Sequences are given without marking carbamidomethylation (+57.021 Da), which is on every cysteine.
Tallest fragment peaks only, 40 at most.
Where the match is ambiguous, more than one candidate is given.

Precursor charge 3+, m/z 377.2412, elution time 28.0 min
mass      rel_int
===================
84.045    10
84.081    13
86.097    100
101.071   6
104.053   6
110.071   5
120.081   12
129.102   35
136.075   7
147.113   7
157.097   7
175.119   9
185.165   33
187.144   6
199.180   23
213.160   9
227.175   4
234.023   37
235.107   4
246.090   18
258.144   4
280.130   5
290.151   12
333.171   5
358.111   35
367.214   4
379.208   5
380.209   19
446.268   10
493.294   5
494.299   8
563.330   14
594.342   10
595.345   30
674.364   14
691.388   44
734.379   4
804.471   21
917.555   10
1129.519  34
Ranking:
1) LVLIQYRPK | 99%
Modified residues: none
Chemical formula: C54H92N14O12
Precursor mass error: -0.1 ppm
Explained intensity: 54%
Neutral mass: 1128.702 Da
Order not shown by the fragments: L1-V2, Y6-P8
Annotation: 84.045 [immonium Q-NH3]; 84.081 [immonium K-NH3]; 86.097 [immonium L/I]; 101.071 [immonium Q]; 129.102 [y_1-H2O]; 136.075 [immonium Y]; 147.113 [y_1]; 185.165 [a_2]; 199.180 [internal-LI-CO]; 213.160 [b_2]; 227.175 [internal-LI]; 563.330 [y_4]; 674.364 [y_5-NH3]; 691.388 [y_5]; 804.471 [y_6]; 917.555 [y_7]

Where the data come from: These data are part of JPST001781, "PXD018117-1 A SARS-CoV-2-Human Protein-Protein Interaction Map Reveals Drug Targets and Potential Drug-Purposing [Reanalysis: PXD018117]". The sample was digested using trypsin. Which instrument? Q Exactive Plus.